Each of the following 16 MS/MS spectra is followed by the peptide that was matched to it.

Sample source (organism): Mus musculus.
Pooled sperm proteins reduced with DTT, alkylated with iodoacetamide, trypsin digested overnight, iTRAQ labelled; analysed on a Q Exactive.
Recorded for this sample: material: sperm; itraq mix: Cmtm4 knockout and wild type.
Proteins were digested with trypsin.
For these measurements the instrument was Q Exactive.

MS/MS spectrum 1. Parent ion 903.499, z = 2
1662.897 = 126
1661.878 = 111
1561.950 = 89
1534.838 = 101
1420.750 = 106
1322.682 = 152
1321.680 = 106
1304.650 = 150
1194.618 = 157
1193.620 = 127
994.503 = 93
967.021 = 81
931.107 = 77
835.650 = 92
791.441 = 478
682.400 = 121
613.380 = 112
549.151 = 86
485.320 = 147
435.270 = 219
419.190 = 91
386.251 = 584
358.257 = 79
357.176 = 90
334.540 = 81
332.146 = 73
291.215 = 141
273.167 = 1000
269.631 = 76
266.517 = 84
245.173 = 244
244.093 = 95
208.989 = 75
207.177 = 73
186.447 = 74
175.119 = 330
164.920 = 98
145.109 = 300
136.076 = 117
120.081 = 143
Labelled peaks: 175.12 y1; 435.27 y3; 791.44 y6; 1193.62 y10; 1321.68 y11; 1420.75 y12; 273.17 b1; 386.25 b2; 485.32 b3; 613.38 b4; 1304.65 y11-NH3; 682.40 b5-H2O; 245.17 a1; 358.26 a2; 244.09 int NE; 357.18 int LNE; 120.08 immonium F; 145.11 cleaved tag; 1194.62 y10 isotope; 1322.68 y11 isotope
Rank 1: (+144.10)-QIVQSISDLNEIFR
Match confidence: very high
Modified residues: an iTRAQ 4-plex tag on the N-terminus
Chemical formula: C77[13C]3H132N21[15N]O25
Backbone bonds with an ion: 7 of 13
Taxon: Mus musculus
Residues the ladder does not order: S5-D8, L9-E11, I12-F13

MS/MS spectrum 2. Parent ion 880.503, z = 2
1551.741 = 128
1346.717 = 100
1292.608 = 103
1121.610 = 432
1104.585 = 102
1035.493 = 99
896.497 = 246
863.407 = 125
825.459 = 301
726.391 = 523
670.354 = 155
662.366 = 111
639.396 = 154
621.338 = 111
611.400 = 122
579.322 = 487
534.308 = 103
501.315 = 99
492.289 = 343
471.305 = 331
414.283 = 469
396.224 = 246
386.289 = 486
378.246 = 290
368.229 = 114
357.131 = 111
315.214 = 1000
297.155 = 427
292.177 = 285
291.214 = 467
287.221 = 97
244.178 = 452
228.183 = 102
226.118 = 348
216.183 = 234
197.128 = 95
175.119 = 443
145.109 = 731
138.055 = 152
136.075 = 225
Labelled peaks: 291.21 y1; 378.25 y2; 492.29 y3; 579.32 y4; 726.39 y5; 825.46 y6; 896.50 y7; 1121.61 y9; 1346.72 y12; 244.18 b1; 315.21 b2; 414.28 b3; 471.31 b4; 639.40 b6; 1104.59 y9-NH3; 216.18 a1; 287.22 a2; 386.29 a3; 611.40 a6; 226.12 int PQ; 297.16 int APQ; 396.22 int PQAV; 145.11 cleaved tag
Rank 1: (+144.10)-VAVGPAPQAVFSNSK(+144.10)
Match confidence: very high
Modified residues: an iTRAQ 4-plex tag on the N-terminus and an iTRAQ 4-plex tag on K15
Chemical formula: C74[13C]6H130N20[15N]2O22
Backbone bonds with an ion: 12 of 14
Taxon: Mus musculus
Residues the ladder does not order: P5-A6, P7-Q8

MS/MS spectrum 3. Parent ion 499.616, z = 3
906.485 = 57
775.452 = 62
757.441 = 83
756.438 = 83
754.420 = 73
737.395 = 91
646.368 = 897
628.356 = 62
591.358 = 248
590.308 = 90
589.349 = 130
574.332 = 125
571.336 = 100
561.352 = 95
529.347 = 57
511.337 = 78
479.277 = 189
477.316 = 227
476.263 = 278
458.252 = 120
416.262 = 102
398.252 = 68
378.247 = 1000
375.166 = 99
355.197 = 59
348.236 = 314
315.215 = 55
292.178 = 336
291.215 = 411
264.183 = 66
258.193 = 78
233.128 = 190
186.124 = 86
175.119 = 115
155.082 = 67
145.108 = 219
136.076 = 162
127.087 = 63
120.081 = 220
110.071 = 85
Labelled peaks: 291.22 y1; 378.25 y2; 477.32 y3; 591.36 y4; 754.42 y5; 292.18 b1; 476.26 b3; 589.35 b4; 646.37 b5; 906.49 b7; 574.33 y4-NH3; 737.40 y5-NH3; 458.25 b3-H2O; 571.34 b4-H2O; 628.36 b5-H2O; 264.18 a1; 561.35 a4; 127.09 int GP-CO; 155.08 int GP; 355.20 int PSLG; 375.17 int PYN; 120.08 immonium F; 136.08 immonium Y; 145.11 cleaved tag
Rank 1: (+144.10)-FPSLGPYNVSK(+144.10)
Match confidence: very high
Modified residues: an iTRAQ 4-plex tag on the N-terminus and an iTRAQ 4-plex tag on K11
Chemical formula: C65[13C]6H109N15[15N]2O18
Backbone bonds with an ion: 9 of 10
Taxon: Mus musculus
Residues the ladder does not order: P2-S3

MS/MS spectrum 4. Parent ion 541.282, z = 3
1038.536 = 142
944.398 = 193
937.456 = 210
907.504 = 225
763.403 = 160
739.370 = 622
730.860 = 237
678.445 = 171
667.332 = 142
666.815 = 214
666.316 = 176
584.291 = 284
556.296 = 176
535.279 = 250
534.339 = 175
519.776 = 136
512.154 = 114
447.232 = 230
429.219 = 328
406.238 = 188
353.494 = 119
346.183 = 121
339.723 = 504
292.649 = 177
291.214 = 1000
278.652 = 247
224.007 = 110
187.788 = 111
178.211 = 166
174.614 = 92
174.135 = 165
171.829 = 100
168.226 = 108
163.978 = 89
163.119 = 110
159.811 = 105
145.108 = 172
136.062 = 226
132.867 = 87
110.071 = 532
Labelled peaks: 291.21 y1; 406.24 y2; 678.45 y3; 339.72 y3^2; 907.50 y5; 1038.54 y6; 519.78 y6^2; 667.33 y9^2; 346.18 b3; 447.23 b4; 584.29 b5; 292.65 b5^2; 944.40 b8; 666.32 b10^2; 429.22 b4-H2O; 174.14 a1; 556.30 a5; 535.28 precursor-H2O^3; 110.07 immonium H; 145.11 cleaved tag; 666.82 b10^2 isotope
Rank 1: (+144.10)-GSGTHMNDK(+144.10)DK(+144.10)
Match confidence: very high
Modified residues: an iTRAQ 4-plex tag on the N-terminus, an iTRAQ 4-plex tag on K9 and an iTRAQ 4-plex tag on K11
Chemical formula: C58[13C]9H112N19[15N]3O22S
Backbone bonds with an ion: 8 of 10
Taxon: Mus musculus
Residues the ladder does not order: G1-S2, N7-D8

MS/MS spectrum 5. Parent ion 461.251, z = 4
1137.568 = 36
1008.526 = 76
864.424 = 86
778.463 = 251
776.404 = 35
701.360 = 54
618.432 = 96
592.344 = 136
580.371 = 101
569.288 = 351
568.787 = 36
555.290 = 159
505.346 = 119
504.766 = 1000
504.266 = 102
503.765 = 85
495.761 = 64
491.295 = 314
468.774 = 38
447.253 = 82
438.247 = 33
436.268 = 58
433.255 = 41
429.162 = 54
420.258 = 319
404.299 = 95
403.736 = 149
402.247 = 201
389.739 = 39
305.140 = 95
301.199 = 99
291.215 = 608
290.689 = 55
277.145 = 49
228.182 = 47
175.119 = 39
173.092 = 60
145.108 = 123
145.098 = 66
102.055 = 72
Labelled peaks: 291.22 y1; 420.26 y2; 491.30 y3; 592.34 y4; 580.37 b2; 290.69 b2^2; 403.74 b4^2; 447.25 b5^2; 1008.53 b6; 504.77 b6^2; 1137.57 b7; 569.29 b7^2; 402.25 y2-H2O; 438.25 b5-H2O^2; 495.76 b6-H2O^2; 145.10 int TA-CO; 173.09 int TA; 429.16 int PESD; 102.06 immonium E; 145.11 cleaved tag
Rank 1: (+144.10)-YK(+144.10)PESDELTAEK(+144.10)
Match confidence: very high
Modified residues: an iTRAQ 4-plex tag on the N-terminus, an iTRAQ 4-plex tag on K2 and an iTRAQ 4-plex tag on K12
Chemical formula: C73[13C]9H132N17[15N]3O27
Backbone bonds with an ion: 9 of 11
Taxon: Mus musculus
Residues the ladder does not order: Y1-K2, P3-E4

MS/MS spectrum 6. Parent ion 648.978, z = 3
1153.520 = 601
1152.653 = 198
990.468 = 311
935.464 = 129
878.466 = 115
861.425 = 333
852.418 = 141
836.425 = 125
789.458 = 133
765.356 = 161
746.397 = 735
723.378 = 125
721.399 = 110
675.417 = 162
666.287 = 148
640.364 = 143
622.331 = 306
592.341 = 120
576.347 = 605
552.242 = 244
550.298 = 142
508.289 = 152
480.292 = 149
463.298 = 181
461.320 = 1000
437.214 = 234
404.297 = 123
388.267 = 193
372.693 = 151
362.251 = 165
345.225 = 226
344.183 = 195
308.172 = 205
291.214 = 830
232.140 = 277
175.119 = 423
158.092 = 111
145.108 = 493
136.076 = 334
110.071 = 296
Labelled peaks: 175.12 y1; 723.38 y6; 308.17 b1; 550.30 b3; 344.18 b4^2; 372.69 b5^2; 437.21 b6^2; 158.09 y1-NH3; 110.07 immonium H; 136.08 immonium Y; 145.11 cleaved tag
Rank 1: (+144.10)-YLEHGEYEGNLYGTR
Match confidence: very high
Modified residues: an iTRAQ 4-plex tag on the N-terminus
Chemical formula: C84[13C]3H125N22[15N]O28
Backbone bonds with an ion: 7 of 14
Taxon: Mus musculus
Residues the ladder does not order: L2-E3, Y7-G9, N10-T14

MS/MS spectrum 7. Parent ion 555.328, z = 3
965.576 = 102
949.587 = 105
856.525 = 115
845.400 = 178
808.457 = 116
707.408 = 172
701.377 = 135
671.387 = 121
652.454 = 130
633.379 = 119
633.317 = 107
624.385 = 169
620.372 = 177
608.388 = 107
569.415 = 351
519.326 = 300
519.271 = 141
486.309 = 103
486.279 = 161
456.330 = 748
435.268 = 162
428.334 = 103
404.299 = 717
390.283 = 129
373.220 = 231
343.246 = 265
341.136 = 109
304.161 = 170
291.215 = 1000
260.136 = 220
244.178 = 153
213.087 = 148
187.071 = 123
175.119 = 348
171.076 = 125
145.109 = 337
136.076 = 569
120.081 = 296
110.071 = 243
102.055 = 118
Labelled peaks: 291.22 y1; 404.30 y2; 519.33 y3; 620.37 y4; 707.41 y5; 808.46 y6; 244.18 b1; 343.25 b2; 456.33 b3; 569.42 b4; 856.53 b7; 652.45 b5-H2O; 428.33 a3; 187.07 int GE; 102.06 immonium E; 145.11 cleaved tag
Rank 1: (+144.10)-VVLLTGETSTDLK(+144.10)
Match confidence: very high
Modified residues: an iTRAQ 4-plex tag on the N-terminus and an iTRAQ 4-plex tag on K13
Chemical formula: C68[13C]6H130N16[15N]2O24
Backbone bonds with an ion: 10 of 12
Taxon: Mus musculus
Residues the ladder does not order: T5-E7

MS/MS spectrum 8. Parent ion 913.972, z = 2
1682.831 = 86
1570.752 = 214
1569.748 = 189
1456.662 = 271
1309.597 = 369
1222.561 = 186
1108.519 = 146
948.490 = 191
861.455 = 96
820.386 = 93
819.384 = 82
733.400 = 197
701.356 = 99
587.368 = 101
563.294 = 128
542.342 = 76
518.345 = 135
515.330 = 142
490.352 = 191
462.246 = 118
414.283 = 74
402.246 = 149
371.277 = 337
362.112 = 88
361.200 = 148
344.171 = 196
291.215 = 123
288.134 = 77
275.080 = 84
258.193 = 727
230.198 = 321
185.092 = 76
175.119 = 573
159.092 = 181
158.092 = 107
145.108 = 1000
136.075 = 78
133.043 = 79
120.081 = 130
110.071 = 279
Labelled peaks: 175.12 y1; 361.20 y2; 462.25 y3; 563.29 y4; 733.40 y6; 861.46 y7; 948.49 y8; 1108.52 y9; 1222.56 y10; 1309.60 y11; 1456.66 y12; 1569.75 y13; 258.19 b1; 371.28 b2; 518.35 b3; 158.09 y1-NH3; 344.17 y2-NH3; 587.37 b4-H2O; 230.20 a1; 490.35 a3; 275.08 int NC(+57.02); 288.13 int TW; 362.11 int SNC(+57.02); 120.08 immonium F; 133.04 immonium C(cam); 159.09 immonium W; 145.11 cleaved tag; 1570.75 y13 isotope
Rank 1: (+144.10)-ILFSNC(+57.02)SQGLTTWR
Match confidence: very high
Modified residues: an iTRAQ 4-plex tag on the N-terminus and carbamidomethylation on C6
Chemical formula: C78[13C]3H127N22[15N]O23S
Backbone bonds with an ion: 12 of 13
Taxon: Mus musculus
Residues the ladder does not order: G9-L10

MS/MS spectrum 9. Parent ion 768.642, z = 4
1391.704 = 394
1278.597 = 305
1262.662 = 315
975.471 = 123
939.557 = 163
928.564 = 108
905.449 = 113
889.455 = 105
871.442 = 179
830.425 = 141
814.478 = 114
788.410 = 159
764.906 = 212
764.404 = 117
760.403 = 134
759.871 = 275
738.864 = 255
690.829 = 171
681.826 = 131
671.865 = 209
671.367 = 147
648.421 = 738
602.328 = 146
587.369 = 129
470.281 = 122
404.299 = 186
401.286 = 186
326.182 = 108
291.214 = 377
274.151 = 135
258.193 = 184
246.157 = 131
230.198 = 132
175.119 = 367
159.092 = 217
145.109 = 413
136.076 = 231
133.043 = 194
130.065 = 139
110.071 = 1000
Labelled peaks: 291.21 y1; 404.30 y2; 648.42 y4; 939.56 y7; 470.28 y7^2; 246.16 b1; 602.33 b5; 788.41 b6; 889.46 b7; 871.44 b7-H2O; 110.07 immonium H; 133.04 immonium C(cam); 159.09 immonium W; 145.11 cleaved tag
Rank 1: (+144.10)-TTPTGWTLDQC(+57.02)IQTGVDNPGHPFIK(+144.10)
Match confidence: high
Modified residues: an iTRAQ 4-plex tag on the N-terminus, carbamidomethylation on C11 and an iTRAQ 4-plex tag on K25
Chemical formula: C131[13C]6H211N35[15N]2O41S
Backbone bonds with an ion: 8 of 24
Taxon: Mus musculus
Residues the ladder does not order: T2-G5, L8-N18, P19-H21, P22-F23

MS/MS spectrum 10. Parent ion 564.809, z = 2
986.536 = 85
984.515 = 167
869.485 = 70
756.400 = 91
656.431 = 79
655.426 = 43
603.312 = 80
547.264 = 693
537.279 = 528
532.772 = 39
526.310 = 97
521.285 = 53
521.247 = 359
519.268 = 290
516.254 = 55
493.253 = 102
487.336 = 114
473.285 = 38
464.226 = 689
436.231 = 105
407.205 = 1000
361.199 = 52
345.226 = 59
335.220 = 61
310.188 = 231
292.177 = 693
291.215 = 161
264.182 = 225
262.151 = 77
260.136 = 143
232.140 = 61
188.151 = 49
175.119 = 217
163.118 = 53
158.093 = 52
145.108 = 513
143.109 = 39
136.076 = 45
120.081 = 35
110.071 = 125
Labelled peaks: 175.12 y1; 526.31 y4; 756.40 y6; 869.49 y7; 260.14 b1; 603.31 b4; 158.09 y1-NH3; 232.14 a1; 345.23 a2; 110.07 immonium H; 145.11 cleaved tag
Rank 1: (+144.10)-DITEHLTR
Match confidence: high
Modified residues: an iTRAQ 4-plex tag on the N-terminus
Chemical formula: C45[13C]3H81N14[15N]O16
Backbone bonds with an ion: 4 of 7
Taxon: Mus musculus
Residues the ladder does not order: T3-E4, H5-T7

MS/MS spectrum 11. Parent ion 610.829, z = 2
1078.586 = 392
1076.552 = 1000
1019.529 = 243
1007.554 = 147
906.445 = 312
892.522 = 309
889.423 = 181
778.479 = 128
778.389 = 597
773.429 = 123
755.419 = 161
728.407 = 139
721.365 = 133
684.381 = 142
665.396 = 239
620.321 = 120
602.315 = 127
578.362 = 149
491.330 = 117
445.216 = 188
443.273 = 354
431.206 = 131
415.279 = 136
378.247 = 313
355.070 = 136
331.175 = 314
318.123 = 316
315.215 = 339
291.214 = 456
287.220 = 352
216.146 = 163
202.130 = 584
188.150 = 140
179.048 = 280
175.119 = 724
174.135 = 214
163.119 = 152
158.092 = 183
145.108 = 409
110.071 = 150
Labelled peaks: 175.12 y1; 620.32 y5; 721.37 y6; 778.39 y7; 906.45 y8; 1019.53 y9; 202.13 b1; 315.22 b2; 443.27 b3; 773.43 b7; 158.09 y1-NH3; 318.12 y2-NH3; 431.21 y3-NH3; 889.42 y8-NH3; 445.22 y8-NH3^2; 684.38 b6-H2O; 755.42 b7-H2O; 174.14 a1; 287.22 a2; 415.28 a3; 602.32 precursor-NH3^2; 145.11 cleaved tag
Rank 1: (+144.10)-GLQGTTALC(+57.02)R
Match confidence: very high
Modified residues: an iTRAQ 4-plex tag on the N-terminus and carbamidomethylation on C9
Chemical formula: C47[13C]3H89N16[15N]O16S
Backbone bonds with an ion: 7 of 9
Residues the ladder does not order: T6-A7, L8-C9

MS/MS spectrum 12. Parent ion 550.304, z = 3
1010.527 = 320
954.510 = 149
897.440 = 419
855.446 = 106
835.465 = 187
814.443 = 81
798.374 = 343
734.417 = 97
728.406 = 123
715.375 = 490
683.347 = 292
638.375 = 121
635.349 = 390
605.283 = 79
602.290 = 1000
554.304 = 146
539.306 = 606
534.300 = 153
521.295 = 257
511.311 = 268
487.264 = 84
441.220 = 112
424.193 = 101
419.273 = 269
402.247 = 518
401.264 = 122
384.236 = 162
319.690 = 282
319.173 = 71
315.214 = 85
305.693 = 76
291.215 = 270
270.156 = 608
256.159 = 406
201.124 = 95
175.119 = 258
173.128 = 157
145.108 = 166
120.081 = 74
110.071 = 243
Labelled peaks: 291.22 y1; 419.27 y2; 534.30 y3; 635.35 y4; 734.42 y5; 835.47 y6; 319.17 b2; 487.26 b4; 602.29 b5; 715.38 b6; 814.44 b7; 401.26 y2-H2O; 402.25 y2-NH3; 145.11 cleaved tag
Rank 1: (+144.10)-SSPADLVTVTDQK(+144.10)
Match confidence: very high
Modified residues: an iTRAQ 4-plex tag on the N-terminus and an iTRAQ 4-plex tag on K13
Chemical formula: C65[13C]6H121N17[15N]2O25
Backbone bonds with an ion: 10 of 12
Taxon: Mus musculus
Residues the ladder does not order: S1-S2, P3-A4

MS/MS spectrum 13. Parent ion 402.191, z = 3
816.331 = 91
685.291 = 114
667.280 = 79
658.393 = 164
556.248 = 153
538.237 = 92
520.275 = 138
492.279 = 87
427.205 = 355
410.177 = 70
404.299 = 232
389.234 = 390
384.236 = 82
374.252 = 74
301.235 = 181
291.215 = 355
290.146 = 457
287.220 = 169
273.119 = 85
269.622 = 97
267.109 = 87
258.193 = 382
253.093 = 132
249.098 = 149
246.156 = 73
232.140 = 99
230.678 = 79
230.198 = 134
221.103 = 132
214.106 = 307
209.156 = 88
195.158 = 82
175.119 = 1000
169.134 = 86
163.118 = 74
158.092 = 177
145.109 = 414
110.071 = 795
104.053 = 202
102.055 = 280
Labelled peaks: 175.12 y1; 290.15 y2; 427.21 y3; 214.11 y3^2; 556.25 y4; 685.29 y5; 816.33 y6; 258.19 b1; 389.23 b2; 520.28 b3; 158.09 y1-NH3; 273.12 y2-NH3; 410.18 y3-NH3; 538.24 y4-H2O; 269.62 y4-H2O^2; 667.28 y5-H2O; 230.20 a1; 492.28 a3; 249.10 int EH-H2O; 253.09 int HD; 267.11 int EH; 102.06 immonium E; 104.05 immonium M; 110.07 immonium H; 145.11 cleaved tag
Rank 1: (+144.10)-IMMEEHDR
Match confidence: very high
Modified residues: an iTRAQ 4-plex tag on the N-terminus
Chemical formula: C46[13C]3H81N14[15N]O16S2
Backbone bonds with an ion: 7 of 7
Taxon: Mus musculus
Residues the ladder does not order: none

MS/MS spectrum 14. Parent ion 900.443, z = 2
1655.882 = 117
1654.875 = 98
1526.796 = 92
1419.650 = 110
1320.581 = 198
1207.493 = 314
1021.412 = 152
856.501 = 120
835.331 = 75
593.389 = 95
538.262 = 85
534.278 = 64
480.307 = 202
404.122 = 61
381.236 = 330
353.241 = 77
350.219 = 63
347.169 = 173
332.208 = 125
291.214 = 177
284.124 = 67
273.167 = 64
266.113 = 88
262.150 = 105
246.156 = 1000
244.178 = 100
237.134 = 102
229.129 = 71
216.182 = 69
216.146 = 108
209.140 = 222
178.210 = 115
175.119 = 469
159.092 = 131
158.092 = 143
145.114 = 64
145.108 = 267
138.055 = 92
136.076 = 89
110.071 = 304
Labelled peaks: 175.12 y1; 246.16 y2; 835.33 y7; 1021.41 y8; 1207.49 y9; 1320.58 y10; 1419.65 y11; 244.18 b1; 381.24 b2; 480.31 b3; 593.39 b4; 158.09 y1-NH3; 229.13 y2-NH3; 216.18 a1; 353.24 a2; 209.14 int HV-CO; 237.13 int HV; 350.22 int HVL; 404.12 int C(+57.02)EN; 110.07 immonium H; 159.09 immonium W; 145.11 cleaved tag
Rank 1: (+144.10)-VHVLWWC(+57.02)ENADAR
Match confidence: very high
Modified residues: an iTRAQ 4-plex tag on the N-terminus and carbamidomethylation on C7
Chemical formula: C78[13C]3H118N23[15N]O21S
Backbone bonds with an ion: 8 of 12
Taxon: Mus musculus
Residues the ladder does not order: C7-D11

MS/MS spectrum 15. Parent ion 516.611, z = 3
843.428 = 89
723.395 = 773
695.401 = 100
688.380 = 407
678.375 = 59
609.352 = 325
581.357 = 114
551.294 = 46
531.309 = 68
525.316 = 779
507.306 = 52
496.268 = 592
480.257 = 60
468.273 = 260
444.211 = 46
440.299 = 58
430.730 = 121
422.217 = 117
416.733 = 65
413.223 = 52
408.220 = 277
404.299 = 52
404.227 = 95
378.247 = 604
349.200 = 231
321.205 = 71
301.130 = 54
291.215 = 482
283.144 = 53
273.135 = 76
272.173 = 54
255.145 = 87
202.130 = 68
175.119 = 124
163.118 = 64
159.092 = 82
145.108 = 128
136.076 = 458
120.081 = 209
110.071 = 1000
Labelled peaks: 291.22 y1; 378.25 y2; 525.32 y3; 688.38 y4; 413.22 y5^2; 202.13 b1; 349.20 b2; 496.27 b3; 609.35 b4; 723.40 b5; 430.73 b6^2; 507.31 y3-H2O; 843.43 b6-NH3; 422.22 b6-NH3^2; 321.21 a2; 468.27 a3; 581.36 a4; 695.40 a5; 273.14 int HY-CO; 301.13 int HY; 110.07 immonium H; 120.08 immonium F; 136.08 immonium Y; 145.11 cleaved tag
Rank 1: (+144.10)-GFFLNHYFSK(+144.10)
Match confidence: very high
Modified residues: an iTRAQ 4-plex tag on the N-terminus and an iTRAQ 4-plex tag on K10
Chemical formula: C71[13C]6H106N16[15N]2O16
Backbone bonds with an ion: 9 of 9
Taxon: Mus musculus
Residues the ladder does not order: none

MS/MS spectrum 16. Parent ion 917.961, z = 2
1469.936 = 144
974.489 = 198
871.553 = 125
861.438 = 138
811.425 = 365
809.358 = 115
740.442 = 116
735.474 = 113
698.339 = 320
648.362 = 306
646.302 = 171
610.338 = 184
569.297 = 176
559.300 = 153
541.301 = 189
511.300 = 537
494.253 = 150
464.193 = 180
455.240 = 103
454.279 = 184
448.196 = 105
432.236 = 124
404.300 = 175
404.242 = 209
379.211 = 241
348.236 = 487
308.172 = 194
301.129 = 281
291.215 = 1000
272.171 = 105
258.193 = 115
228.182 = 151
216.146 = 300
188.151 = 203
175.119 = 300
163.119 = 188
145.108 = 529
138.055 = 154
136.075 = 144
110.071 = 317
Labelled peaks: 291.22 y1; 348.24 y2; 511.30 y3; 648.36 y4; 811.43 y5; 974.49 y6; 216.15 b1; 379.21 b2; 861.44 b6; 559.30 b4-H2O; 188.15 a1; 301.13 int HY; 448.20 int FHY; 464.19 int HYY; 646.30 int PTFHY; 809.36 int PTFHYY; 110.07 immonium H; 136.08 immonium Y; 145.11 cleaved tag
Rank 1: (+144.10)-AYPTFHYYHYGK(+144.10)
Match confidence: very high
Modified residues: an iTRAQ 4-plex tag on the N-terminus and an iTRAQ 4-plex tag on K12
Chemical formula: C85[13C]6H119N19[15N]2O20
Backbone bonds with an ion: 8 of 11
Taxon: Mus musculus
Residues the ladder does not order: P3-H6